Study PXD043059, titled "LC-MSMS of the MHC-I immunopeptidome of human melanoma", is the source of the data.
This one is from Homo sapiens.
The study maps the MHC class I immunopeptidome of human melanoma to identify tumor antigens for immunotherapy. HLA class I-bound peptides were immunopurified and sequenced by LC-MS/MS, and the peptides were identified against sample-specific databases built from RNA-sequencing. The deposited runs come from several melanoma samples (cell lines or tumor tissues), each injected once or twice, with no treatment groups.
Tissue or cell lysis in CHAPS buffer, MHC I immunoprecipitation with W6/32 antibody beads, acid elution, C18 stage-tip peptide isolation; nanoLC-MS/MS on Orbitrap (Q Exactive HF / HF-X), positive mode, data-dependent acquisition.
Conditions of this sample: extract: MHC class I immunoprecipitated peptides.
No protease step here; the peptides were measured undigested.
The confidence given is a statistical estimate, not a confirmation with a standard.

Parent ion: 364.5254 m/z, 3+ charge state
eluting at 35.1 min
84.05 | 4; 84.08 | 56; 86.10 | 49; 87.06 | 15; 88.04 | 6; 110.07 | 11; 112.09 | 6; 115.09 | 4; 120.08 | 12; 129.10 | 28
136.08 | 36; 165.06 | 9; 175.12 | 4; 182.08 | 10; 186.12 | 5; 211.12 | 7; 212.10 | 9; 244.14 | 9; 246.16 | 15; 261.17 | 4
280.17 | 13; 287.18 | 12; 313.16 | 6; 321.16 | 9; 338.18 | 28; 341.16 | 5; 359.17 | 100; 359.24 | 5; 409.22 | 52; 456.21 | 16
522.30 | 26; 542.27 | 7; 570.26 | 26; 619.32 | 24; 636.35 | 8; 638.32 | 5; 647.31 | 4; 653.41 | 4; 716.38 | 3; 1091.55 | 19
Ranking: {"RSDPNLARY": 0.99}
Formula: C46H74N16O15; Mass error: +2.2 ppm; Explained intensity: 64%; Order not shown by the fragments: R1-S2
Assignments:
359.17 b3
409.22 y3
86.10 imm(L/I)
136.08 imm(Y)
338.18 y2
570.26 b5
522.30 y4
619.32 y5-NH3
87.06 imm(N)
182.08 y1
212.10 int PN
244.14 b2
321.16 y2-NH3
636.35 y5
542.27 a5
88.04 imm(D)
112.09 imm(R-NH3)
341.16 b3-H2O
716.38 y6-NH3